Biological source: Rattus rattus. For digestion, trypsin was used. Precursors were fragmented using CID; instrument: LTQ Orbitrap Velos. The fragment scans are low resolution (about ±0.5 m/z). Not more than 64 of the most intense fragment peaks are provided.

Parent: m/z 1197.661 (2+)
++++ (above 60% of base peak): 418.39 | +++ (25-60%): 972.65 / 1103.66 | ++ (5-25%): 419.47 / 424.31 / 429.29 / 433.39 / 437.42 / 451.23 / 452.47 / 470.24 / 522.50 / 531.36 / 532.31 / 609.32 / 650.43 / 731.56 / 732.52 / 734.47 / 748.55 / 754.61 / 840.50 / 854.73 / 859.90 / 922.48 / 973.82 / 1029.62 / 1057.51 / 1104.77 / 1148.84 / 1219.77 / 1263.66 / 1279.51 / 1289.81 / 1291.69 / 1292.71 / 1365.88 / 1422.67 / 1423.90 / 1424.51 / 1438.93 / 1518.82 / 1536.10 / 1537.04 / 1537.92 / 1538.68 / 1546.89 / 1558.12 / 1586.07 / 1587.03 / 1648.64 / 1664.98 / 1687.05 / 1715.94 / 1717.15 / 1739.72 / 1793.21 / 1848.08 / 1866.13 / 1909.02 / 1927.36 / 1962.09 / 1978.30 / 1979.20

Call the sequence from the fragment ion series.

The precursor m/z of 1197.661 at charge 2+ translates to a neutral mass of 2393.307 Da.

y ladder, read from the C-terminal end, beginning with water plus a proton (19.018):
y1 451.23: +432.21 = K(+304.21)
y2 522.50: +71.27 = A
y3 609.32: +86.82 = S
y 1103.66: +494.34 = a gap, left open
y 1365.88: +262.22 = possibly D + F, or D + M(+15.99), or M + M, or V + Y (order not shown)
y 1422.67: +56.79 = G
y 1536.10: +113.43 = L/I
Final y -> MH+: 858.21 = a gap, left open

b series, read from the N-terminus, starting from a proton (1.007):
b1 418.39: +417.38 = L/I with the terminal +304.21
b2 531.36: +112.97 = L/I
b4 731.56: +200.20 = possibly A + E, or L/I + S, or T + V (order not shown)
b6 972.65: +241.09 = possibly L/I + Q (order not shown)
b7 1029.62: +56.97 = G
b9 1291.69: +262.07 = possibly D + F, or D + M(+15.99), or M + M, or V + Y (order not shown)
b10 1438.93: +147.24 = F
b11 1586.07: +147.14 = F

Across the two ladders, b 731.56 to the complement of y 1536.10: 127.66 = Q
Across the two ladders, b 1586.07 to the complement of y 609.32: 199.93 = possibly A + E, or L/I + S, or T + V (order not shown)

So far the sequence reads [+304.2054]-LL[gap 200.20]QLG[gap 262.07]FF[gap 199.93]SAK[+304.2054], with masses in place of the unread parts. I and L are not distinguished.

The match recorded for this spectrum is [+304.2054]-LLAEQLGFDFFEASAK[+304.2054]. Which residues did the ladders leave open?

- AE: calculated 200.080, observed 200.20
- FD: calculated 262.095, observed 262.07
- EA: calculated 200.080, observed 199.93
Its calculated mass is 2393.309 Da, and the precursor gives 2393.307.

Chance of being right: 99%
Peaks accounted for: 451.23 (y1), 522.50 (y2), 609.32 (y3), 1103.66 (y7), 1365.88 (y9), 1422.67 (y10), 1536.10 (y11), 418.39 (b1), 531.36 (b2), 731.56 (b4), 972.65 (b6), 1029.62 (b7), 1291.69 (b9), 1438.93 (b10), 1586.07 (b11), 433.39 (y1-H2O), 1518.82 (y11-NH3), 419.47 (b1 isotope), 532.31 (b2 isotope), 973.82 (b6 isotope), 1104.77 (y7 isotope), 1292.71 (b9 isotope), 1587.03 (b11 isotope)